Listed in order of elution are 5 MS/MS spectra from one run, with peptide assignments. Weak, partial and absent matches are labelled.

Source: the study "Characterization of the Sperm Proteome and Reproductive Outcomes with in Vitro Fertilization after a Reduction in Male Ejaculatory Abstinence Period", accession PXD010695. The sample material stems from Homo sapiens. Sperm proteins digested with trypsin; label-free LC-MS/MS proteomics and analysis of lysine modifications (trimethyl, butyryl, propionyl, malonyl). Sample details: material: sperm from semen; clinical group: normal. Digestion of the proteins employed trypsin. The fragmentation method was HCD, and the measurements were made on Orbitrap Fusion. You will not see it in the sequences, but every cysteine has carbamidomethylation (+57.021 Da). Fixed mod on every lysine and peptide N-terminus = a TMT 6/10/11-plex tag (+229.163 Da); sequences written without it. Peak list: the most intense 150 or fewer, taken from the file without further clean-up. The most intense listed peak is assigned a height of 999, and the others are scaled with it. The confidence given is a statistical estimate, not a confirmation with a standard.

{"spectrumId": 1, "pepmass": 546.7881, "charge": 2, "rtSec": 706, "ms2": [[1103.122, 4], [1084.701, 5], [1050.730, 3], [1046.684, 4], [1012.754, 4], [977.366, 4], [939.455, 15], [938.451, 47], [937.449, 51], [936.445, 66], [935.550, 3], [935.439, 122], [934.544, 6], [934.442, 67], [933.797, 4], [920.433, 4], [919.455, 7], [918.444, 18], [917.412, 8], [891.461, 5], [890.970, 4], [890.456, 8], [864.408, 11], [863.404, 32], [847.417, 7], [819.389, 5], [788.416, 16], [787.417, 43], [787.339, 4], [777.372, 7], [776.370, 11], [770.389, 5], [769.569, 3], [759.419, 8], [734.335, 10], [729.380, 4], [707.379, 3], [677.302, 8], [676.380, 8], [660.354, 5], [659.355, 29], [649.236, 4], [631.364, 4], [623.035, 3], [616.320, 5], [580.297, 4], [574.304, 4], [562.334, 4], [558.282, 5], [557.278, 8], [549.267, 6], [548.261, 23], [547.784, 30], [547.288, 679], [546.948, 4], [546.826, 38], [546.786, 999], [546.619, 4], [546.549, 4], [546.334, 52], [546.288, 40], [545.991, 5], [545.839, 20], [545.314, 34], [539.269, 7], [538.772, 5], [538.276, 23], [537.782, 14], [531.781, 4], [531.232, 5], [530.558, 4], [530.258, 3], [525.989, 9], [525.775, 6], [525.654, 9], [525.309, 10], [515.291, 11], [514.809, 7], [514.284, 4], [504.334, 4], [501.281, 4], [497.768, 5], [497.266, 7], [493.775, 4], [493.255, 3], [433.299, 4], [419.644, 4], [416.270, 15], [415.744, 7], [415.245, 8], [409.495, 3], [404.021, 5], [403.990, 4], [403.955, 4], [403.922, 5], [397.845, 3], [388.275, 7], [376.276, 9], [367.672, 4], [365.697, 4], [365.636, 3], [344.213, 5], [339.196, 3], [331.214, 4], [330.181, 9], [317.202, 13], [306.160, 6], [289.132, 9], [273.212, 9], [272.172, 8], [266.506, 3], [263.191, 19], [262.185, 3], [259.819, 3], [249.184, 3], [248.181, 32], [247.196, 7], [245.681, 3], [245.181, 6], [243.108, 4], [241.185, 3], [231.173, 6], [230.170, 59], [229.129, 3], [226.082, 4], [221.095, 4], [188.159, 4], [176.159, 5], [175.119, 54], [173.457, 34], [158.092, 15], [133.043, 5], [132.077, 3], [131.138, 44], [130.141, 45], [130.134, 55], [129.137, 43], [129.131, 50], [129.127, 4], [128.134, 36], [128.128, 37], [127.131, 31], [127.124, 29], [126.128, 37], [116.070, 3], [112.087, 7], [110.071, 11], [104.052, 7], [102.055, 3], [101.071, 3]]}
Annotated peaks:
* 175.119 = y1 +R
* 306.160 = y2 +M
* 677.302 = y5 +ENQ
* 776.370 = y6 +V
* 317.202 = b1 +S
* 416.270 = b2 +V
* 659.355 = b4 +EN
* 787.417 = b5 +Q
* 918.444 = b6 +M
* 158.092 = y1-NH3
* 289.132 = y2-NH3
* 531.232 = y4-NH3
* 770.389 = b5-NH3
* 388.275 = a2
* 631.364 = a4
* 759.419 = a5
* 890.456 = a6
* 537.782 = p-H2O^2
* 538.276 = p-NH3^2
* 546.786 = p^2
* 101.071 = imm Q
* 102.055 = imm E
* 104.052 = imm M
* 112.087 = imm R-NH3
* 230.170 = intact tag
* 126.128 = tag reporter
* 127.124 = tag reporter
* 127.131 = tag reporter
* 128.128 = tag reporter
* 128.134 = tag reporter
* 129.127 = tag reporter
* 129.131 = tag reporter
* 129.137 = tag reporter
* 130.134 = tag reporter
* 130.141 = tag reporter
* 131.138 = tag reporter
* 231.173 = intact tag 13C
* 547.288 = p^2 13C
* 547.784 = p^2 13C2
* 660.354 = b4 13C
* 777.372 = y6 13C
* 788.416 = b5 13C
* 891.461 = a6 13C
* 919.455 = b6 13C
Interpretation: SVENQMR
Match confidence: very low

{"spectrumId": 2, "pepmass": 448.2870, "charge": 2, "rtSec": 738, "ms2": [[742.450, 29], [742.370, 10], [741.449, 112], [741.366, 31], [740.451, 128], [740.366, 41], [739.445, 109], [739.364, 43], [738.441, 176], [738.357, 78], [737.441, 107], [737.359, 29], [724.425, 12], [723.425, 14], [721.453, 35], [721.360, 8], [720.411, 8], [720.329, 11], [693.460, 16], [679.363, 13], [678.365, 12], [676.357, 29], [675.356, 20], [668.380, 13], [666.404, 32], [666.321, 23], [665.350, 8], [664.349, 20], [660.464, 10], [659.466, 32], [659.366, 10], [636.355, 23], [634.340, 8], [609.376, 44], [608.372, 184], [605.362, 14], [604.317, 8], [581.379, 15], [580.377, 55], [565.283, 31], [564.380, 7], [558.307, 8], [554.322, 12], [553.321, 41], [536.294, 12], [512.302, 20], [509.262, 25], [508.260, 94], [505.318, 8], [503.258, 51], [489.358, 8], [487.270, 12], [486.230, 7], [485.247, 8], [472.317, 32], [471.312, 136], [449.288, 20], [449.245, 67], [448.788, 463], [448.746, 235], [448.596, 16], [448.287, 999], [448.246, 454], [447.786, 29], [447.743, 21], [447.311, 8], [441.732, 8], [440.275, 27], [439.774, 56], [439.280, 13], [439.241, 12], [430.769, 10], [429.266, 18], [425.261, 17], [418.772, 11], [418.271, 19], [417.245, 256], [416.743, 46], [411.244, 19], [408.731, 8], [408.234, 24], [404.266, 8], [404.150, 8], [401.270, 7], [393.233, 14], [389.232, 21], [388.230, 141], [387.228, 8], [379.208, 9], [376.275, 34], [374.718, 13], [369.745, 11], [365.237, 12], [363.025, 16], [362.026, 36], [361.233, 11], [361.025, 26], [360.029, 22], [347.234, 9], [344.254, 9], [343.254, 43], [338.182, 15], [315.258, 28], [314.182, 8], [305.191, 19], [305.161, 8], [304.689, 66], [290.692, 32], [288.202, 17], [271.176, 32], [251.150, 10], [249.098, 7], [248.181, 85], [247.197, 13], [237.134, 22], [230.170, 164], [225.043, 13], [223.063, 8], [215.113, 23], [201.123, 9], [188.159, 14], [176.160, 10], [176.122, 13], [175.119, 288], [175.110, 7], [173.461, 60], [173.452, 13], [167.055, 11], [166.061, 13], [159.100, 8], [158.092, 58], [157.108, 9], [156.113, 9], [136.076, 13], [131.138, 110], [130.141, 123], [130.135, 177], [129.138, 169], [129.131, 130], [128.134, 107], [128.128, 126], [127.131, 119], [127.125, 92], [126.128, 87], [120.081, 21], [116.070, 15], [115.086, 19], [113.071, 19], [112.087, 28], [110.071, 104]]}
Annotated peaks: no ion series assigned
Interpretation: unassigned

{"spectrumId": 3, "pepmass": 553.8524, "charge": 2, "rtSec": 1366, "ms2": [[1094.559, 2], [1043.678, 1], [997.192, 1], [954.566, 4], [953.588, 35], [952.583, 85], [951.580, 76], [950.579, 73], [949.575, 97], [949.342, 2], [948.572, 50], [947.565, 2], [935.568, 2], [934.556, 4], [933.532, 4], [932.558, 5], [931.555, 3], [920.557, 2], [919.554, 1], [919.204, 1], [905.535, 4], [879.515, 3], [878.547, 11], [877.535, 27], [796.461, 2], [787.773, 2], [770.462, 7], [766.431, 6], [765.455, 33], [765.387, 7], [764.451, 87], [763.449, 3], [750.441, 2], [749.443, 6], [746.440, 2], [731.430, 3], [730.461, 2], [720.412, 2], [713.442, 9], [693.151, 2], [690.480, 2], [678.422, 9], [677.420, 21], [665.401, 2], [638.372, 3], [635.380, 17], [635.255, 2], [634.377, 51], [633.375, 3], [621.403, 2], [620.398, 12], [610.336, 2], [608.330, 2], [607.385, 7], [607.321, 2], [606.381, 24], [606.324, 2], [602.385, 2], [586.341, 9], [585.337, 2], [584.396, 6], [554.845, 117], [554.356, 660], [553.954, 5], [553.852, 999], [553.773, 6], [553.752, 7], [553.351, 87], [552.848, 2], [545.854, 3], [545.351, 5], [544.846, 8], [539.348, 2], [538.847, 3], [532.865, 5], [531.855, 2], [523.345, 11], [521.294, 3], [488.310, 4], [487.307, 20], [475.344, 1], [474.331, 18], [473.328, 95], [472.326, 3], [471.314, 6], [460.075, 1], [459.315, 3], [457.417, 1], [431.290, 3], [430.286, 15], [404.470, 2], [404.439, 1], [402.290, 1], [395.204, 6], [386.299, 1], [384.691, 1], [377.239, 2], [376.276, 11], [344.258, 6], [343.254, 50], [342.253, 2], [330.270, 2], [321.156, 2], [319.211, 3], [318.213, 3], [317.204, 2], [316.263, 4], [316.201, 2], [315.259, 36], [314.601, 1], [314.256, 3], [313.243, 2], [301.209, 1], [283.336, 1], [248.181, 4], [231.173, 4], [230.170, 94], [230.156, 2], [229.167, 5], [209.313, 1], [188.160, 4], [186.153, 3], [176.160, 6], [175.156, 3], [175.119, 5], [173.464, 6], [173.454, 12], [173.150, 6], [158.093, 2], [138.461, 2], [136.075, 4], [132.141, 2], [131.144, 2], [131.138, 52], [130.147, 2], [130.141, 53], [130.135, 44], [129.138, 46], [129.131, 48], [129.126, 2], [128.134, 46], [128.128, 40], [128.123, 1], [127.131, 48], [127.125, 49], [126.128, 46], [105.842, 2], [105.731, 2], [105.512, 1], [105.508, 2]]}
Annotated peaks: no ion series assigned
Interpretation: unassigned
A peptide near this m/z would explain some peaks: IGALEGYR, 2+, precursor 554.32. Ions: y1 175.119, y3 395.204, b3 471.314, b4 584.396, b5 713.442, y7 765.387, b6 770.462

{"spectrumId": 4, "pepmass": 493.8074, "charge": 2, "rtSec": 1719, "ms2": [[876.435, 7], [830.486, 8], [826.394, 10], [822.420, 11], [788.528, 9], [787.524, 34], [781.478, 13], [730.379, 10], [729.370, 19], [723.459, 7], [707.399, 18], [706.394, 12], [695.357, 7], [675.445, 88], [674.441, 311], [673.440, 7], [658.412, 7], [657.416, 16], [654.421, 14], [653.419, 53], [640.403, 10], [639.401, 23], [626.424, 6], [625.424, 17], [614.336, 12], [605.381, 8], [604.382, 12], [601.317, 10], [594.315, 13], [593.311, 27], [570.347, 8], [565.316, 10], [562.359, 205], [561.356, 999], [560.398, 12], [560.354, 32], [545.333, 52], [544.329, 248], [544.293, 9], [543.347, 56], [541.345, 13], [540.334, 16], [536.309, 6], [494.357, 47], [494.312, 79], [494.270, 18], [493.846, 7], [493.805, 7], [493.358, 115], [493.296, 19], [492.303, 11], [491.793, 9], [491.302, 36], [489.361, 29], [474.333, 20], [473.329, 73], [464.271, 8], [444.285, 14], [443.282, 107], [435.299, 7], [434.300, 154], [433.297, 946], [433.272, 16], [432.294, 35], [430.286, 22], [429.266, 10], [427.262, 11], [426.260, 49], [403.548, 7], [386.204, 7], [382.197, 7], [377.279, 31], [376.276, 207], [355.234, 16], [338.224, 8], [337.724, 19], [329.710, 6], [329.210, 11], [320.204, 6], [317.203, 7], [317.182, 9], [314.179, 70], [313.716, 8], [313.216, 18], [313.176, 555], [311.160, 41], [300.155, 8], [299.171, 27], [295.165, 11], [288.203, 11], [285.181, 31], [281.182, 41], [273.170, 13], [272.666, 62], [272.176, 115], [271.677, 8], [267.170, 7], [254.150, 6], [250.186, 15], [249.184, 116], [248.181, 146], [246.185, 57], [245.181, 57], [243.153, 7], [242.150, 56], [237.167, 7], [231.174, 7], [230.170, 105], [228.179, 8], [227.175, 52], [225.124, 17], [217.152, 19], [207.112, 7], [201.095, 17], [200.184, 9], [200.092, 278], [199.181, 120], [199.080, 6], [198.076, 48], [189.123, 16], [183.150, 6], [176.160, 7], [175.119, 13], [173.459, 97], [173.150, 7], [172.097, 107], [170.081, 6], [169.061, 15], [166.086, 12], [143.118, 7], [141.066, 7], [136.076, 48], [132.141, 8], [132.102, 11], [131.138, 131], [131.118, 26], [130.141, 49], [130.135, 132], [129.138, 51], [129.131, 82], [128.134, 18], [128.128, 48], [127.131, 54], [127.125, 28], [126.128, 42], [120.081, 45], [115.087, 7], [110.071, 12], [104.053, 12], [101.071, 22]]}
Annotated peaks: no ion series assigned
Interpretation: no confident match

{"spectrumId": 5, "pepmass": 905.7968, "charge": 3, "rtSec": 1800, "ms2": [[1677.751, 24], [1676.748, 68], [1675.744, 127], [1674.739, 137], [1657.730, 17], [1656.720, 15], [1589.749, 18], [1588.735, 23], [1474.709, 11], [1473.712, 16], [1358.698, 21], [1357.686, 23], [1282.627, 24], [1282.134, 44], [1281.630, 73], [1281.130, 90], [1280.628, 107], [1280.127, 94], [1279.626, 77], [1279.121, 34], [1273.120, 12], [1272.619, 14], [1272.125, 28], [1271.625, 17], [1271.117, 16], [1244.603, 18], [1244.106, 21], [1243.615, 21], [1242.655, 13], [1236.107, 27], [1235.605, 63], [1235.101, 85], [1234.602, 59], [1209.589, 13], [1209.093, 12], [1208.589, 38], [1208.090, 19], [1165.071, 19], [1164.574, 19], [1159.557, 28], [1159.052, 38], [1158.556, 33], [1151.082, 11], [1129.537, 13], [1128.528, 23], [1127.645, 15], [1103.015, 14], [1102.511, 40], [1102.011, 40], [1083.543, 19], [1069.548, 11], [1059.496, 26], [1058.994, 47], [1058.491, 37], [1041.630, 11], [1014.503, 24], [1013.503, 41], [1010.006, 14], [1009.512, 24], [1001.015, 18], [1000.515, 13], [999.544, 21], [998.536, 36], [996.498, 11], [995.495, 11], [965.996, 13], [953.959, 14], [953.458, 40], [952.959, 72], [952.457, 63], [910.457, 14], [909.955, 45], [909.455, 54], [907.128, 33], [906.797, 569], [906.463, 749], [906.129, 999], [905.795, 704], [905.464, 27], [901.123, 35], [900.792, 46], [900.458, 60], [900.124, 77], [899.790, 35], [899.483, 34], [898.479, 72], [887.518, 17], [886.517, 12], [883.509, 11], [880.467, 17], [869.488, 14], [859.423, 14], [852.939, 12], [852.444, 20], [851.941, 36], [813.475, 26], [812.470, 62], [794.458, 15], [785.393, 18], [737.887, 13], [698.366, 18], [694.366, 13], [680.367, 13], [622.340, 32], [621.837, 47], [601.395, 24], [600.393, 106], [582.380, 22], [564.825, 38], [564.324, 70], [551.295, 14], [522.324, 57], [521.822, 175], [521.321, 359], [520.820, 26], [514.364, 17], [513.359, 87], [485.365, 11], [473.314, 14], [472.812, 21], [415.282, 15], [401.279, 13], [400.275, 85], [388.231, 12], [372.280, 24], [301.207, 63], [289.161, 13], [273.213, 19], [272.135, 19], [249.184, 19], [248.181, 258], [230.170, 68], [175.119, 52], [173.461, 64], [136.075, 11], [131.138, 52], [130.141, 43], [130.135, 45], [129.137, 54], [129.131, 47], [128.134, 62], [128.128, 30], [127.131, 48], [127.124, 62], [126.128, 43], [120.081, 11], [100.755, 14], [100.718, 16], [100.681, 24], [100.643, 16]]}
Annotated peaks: no ion series assigned
Interpretation: unassigned